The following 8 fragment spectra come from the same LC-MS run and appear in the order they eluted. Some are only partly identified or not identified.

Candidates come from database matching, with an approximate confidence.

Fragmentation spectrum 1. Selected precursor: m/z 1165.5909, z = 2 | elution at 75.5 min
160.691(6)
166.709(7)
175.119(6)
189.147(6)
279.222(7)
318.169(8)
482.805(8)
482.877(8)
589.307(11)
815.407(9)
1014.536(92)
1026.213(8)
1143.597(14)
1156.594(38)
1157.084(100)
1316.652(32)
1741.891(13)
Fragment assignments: y1 +R = 175.119; y4 +ERE = 589.307; y6 +PE = 815.407; y8 +KA = 1014.536; b13 = 1316.652; b17 = 1741.891; p-H2O^2 = 1156.594; p-NH3^2 = 1157.084
Leading candidate: LGTGQAVAFENIDKAPEERER
Posterior probability: 0.60
Next best: none

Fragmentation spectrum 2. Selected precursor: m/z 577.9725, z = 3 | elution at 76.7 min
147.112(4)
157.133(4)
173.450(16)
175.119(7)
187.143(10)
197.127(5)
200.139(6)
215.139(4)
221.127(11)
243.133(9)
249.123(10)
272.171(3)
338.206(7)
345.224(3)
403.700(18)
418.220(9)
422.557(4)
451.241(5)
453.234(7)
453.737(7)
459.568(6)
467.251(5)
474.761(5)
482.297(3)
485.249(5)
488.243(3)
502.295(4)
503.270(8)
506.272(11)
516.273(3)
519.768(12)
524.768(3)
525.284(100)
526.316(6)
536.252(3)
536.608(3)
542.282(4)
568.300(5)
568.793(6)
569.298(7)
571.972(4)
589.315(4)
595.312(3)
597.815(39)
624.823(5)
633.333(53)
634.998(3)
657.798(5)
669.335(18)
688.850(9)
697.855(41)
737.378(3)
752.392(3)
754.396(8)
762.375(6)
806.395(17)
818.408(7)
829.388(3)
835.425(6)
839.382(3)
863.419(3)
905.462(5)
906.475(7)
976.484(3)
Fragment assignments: y1 +R = 175.119; y6 = 754.396; y7^2 +F = 451.241; y8^2 +H = 519.768; y9^2 +V = 569.298; y10^2 +G = 597.815; y11^2 +A = 633.333; y12^2 +E = 697.855; y13^3 +L = 503.270; b3 +[Gln->pyro-Glu]-QLL = 338.206; b4 +E = 467.251; b6 +AG = 595.312; y6-NH3 = 737.378; y11-NH3^2 = 624.823; y12-H2O^2 = 688.850; a2 = 197.127; p-H2O^3 = 571.972
Leading candidate: [Gln->pyro-Glu]-QLLEAGVHFGHQTRR
Posterior probability: 0.99
Next best: none
Molecular formula: C76H118N26O21
Share of listed intensity explained: 36%

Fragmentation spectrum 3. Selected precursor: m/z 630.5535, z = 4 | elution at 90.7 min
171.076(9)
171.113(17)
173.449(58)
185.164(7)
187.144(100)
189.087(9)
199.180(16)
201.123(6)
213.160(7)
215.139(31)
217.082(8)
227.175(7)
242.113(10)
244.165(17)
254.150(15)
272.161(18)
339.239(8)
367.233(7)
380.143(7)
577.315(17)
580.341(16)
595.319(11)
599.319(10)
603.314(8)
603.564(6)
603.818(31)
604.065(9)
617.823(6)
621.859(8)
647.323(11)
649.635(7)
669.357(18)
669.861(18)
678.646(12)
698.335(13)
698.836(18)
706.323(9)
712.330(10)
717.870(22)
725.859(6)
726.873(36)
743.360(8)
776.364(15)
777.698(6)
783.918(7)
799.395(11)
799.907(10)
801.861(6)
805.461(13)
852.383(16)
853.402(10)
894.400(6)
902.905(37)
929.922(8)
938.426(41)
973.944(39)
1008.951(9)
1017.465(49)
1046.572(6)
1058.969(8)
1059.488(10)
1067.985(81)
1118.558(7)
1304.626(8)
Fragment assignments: y2 +PK = 244.165; y5 +NC[+58.0055]K = 647.323; y6 +E = 776.364; y9 +TLQ = 1118.558; y10 +W = 1304.626; y12^2 +C[+58.0055]H = 801.861; y13^2 +T = 852.383; y14^2 +T = 902.905; y15^2 +A = 938.426; y16^2 +A = 973.944; y16^3 = 649.635; y17^2 +S = 1017.465; y17^3 = 678.646; y18^2 +T = 1067.985; y18^3 = 712.330; b2 +GI = 171.113; b3 +T = 272.161; y14-NH3^2 = 894.400; y15-NH3^2 = 929.922; y17-NH3^2 = 1008.951; y18-H2O^2 = 1058.969; y18-NH3^2 = 1059.488; b3-H2O = 254.150; b4-H2O = 367.233; b15-H2O^2 = 799.395; int TS-H2O = 171.076; int IT-CO = 187.144; int TS = 189.087; int IT = 215.139
Leading candidate: GITITSAATTC[+58.0055]HWTLQENC[+58.0055]KPK
Posterior probability: 0.90
Next best: none

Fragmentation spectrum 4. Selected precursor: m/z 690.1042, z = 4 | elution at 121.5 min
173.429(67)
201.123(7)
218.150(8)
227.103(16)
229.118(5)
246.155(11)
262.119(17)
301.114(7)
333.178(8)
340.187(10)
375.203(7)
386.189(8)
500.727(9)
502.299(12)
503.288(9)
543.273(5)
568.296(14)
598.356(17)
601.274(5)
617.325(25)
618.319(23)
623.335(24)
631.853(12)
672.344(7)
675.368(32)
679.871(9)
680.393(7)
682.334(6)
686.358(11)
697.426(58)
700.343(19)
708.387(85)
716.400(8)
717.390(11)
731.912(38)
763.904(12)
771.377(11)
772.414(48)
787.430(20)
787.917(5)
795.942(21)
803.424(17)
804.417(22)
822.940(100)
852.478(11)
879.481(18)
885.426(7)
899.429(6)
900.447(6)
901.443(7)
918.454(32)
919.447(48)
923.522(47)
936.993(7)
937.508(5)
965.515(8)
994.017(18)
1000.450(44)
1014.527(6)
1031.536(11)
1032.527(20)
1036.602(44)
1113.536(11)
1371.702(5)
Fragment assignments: y2 +AR = 246.155; y3 +E = 375.203; y10^2 = 623.335; y11^2 +L = 679.871; y12^2 +G = 708.387; y13^2 +Q = 772.414; y14^2 +T = 822.940; y15^2 +I = 879.481; y16^2 +D = 936.993; y17^2 +G = 965.515; y18^2 +G = 994.017; b3 +TFH = 386.189; b6 +TGG = 601.274; b7 +V = 700.343; b8 +A = 771.377; b10 +GG = 885.426; b11 +D = 1000.450; b11^2 = 500.727; b12 +I = 1113.536; y5-NH3 = 618.319; y13-NH3^2 = 763.904; b7-H2O = 682.334; a7 = 672.344; int AGGD = 301.114
Leading candidate: TFHTGGVAGGDITQGLPRVEELFEAR
Posterior probability: 0.99
Next best: none
Molecular formula: C121H189N35O39
Share of listed intensity explained: 41%
Probable second peptide in the scan: KIEQVVPEIIDSVDGLNAK, 3+, precursor 689.72. Ions: y2 = 218.150; y5 = 502.299; b5 = 598.356; y6 = 617.325; b6 = 697.426; y8 = 803.424; y9 = 918.454; b8 = 923.522; y10 = 1031.536; b9 = 1036.602

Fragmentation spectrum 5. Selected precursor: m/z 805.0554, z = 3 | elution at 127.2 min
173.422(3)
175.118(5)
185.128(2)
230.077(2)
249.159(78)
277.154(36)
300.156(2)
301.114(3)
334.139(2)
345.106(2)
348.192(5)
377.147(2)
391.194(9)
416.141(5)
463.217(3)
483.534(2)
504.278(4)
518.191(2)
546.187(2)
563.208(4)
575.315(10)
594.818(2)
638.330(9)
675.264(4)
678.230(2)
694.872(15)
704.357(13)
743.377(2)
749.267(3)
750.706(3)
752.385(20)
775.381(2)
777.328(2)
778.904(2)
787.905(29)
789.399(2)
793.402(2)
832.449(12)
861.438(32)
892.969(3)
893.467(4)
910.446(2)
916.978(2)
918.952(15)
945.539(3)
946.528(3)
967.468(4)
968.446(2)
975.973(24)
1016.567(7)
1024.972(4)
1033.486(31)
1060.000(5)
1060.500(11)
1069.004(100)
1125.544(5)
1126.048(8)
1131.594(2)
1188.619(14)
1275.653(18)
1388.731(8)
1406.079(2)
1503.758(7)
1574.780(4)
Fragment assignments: y1 +R = 175.118; y3 +SE = 391.194; y4 +I = 504.278; y5 +A = 575.315; y6 +E = 704.357; y7 +K = 832.449; y8 +L = 945.539; y9 +A = 1016.567; y10 +D = 1131.594; y11 +G = 1188.619; y11^2 = 594.818; y12 +S = 1275.653; y12^2 = 638.330; y13 +L = 1388.731; y13^2 = 694.872; y14 +D = 1503.758; y14^2 = 752.385; y15^2 +A = 787.905; y16^2 +F = 861.438; y17^2 +D = 918.952; y18^2 +N = 975.973; y19^2 +D = 1033.486; y20^2 +A = 1069.004; y21^2 +L = 1125.544; b2 +YL = 277.154; b3 +A = 348.192; b4 +D = 463.217; y14-H2O^2 = 743.377; y15-H2O^2 = 778.904; y17-NH3^2 = 910.446; y18-NH3^2 = 967.468; y19-NH3^2 = 1024.972; y20-H2O^2 = 1060.000; y20-NH3^2 = 1060.500; b6-NH3 = 675.264; a2 = 249.159; int LA = 185.128; int DN = 230.077; int LAD = 300.156; int ADN = 301.114; int DFA = 334.139; int DND = 345.106; int NDF = 377.147; int ADND = 416.141; y21^2 13C = 1126.048
Leading candidate: YLADNDFADLSGDALKEAISER
Posterior probability: 0.99
Next best: none
Molecular formula: C104H161N27O39
Share of listed intensity explained: 92%

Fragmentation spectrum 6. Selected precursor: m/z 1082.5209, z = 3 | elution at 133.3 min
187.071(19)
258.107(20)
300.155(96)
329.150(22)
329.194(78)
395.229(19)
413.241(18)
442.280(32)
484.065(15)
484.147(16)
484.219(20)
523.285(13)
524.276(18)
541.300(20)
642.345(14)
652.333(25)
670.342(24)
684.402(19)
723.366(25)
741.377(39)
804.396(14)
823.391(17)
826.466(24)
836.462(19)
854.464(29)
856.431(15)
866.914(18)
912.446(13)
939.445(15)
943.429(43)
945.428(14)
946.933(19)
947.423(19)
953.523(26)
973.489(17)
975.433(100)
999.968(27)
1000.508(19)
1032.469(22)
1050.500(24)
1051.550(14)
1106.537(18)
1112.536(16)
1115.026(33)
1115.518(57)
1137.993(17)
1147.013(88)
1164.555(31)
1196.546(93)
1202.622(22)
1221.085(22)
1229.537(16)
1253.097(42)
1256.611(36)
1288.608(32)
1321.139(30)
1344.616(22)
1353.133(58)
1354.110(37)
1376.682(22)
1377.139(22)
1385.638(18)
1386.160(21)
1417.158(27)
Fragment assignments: y3 +PGR = 329.194; y4 +L = 442.280; y6 +EI = 684.402; y8 +AA = 826.466; y12 = 1202.622; y18^2 = 946.933; y19^2 +G = 975.433; y22^2 +ETI = 1147.013; y23^2 +V = 1196.546; y24^2 +L = 1253.097; y25^2 +A = 1288.608; y26^2 +E = 1353.133; y27^2 +Q = 1417.158; b2 +EG = 187.071; b3 +I = 300.155; b4 +I = 413.241; b5 +Q = 541.300; b6 +E = 670.342; b7 +A = 741.377; b8 +L = 854.464; b9 +V = 953.523; y19-CH4SO^2 = 943.429; y22-H2O^2 = 1137.993; y23-CH4SO^2 = 1164.555; y25-CH4SO^2 = 1256.611; y26-CH4SO^2 = 1321.139; y26-NH3^2 = 1344.616; b4-H2O = 395.229; b5-H2O = 523.285; b5-NH3 = 524.276; b6-H2O = 652.333; b7-H2O = 723.366; b8-H2O = 836.462; a6 = 642.345; int QE = 258.107
Leading candidate: EGIIQEALVETIGC[+58.0055]SGM[+15.9949]THSAAM[+15.9949]AAEILPGR
Posterior probability: 0.90
Next best: none

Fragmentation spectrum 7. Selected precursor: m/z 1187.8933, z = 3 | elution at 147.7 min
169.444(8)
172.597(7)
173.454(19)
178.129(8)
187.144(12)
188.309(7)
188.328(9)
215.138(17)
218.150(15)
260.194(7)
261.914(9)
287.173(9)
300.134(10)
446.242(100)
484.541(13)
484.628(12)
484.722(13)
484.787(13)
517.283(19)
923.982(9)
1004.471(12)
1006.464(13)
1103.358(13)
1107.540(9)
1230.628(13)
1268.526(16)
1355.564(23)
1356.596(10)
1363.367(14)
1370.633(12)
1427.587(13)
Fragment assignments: y2 +AK = 218.150; y4 +PM = 446.242; y5 +A = 517.283; y9 = 1006.464; y11 +C[+58.0055]T = 1268.526; y12 +S = 1355.564; b2 +TI = 215.138; a2 = 187.144
Leading candidate: TIVYSVNENTLTAEDTIISAASC[+58.0055]TTNC[+58.0055]LAPMAK
Posterior probability: 0.60
Next best: none

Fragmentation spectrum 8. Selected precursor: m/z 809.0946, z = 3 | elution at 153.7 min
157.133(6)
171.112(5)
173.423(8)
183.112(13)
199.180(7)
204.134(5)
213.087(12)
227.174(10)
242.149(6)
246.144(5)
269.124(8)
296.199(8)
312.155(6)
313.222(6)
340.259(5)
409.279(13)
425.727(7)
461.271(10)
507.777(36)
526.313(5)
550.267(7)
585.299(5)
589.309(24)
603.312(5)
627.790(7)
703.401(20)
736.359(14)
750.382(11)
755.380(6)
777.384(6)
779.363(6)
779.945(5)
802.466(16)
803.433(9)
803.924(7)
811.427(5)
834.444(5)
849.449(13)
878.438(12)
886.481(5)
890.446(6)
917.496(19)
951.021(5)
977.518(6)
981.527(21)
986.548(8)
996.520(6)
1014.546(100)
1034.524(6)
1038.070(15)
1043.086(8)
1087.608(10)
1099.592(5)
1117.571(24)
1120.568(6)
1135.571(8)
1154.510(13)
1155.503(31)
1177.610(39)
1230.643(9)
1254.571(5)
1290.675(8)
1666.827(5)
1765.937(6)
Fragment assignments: y2 +GK = 204.134; y5 +SGL = 461.271; y7 +IE = 703.401; y8 +V = 802.466; y9 +D = 917.496; y10 +P = 1014.546; y10^2 = 507.777; y11 +Y = 1177.610; y11^2 = 589.309; b2 +IG = 171.112; b3 +A = 242.149; b6 +VDF = 603.312; b7 +F = 750.382; b8 +V = 849.449; b9 +Q = 977.518; b10 +G = 1034.524; b11 +T = 1135.571; b6-H2O = 585.299; b11-H2O = 1117.571; b12-H2O = 1230.643; int PD = 213.087; int PDV = 312.155
Leading candidate: IGAVDFFVQGTIYPDVIESGLGK
Posterior probability: 0.99
Next best: none
Molecular formula: C113H173N25O34
Share of listed intensity explained: 52%

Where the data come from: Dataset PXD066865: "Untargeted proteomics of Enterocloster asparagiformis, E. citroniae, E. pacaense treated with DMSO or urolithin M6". Study of urolithin metabolism by gut Enterocloster species. Cultures of E. asparagiformis, E. citroniae and E. pacaense were treated with urolithin M6 or DMSO vehicle, and untargeted proteomics was used to find proteins induced by the urolithin, leading to a 10-hydroxy urolithin dehydroxylase operon (uxd). Recorded for this sample: material: cell lysate; treatment: vehicle (DMSO); time: 4 h. Protease used: trypsin. The experiment used Orbitrap Fusion as its mass spectrometer.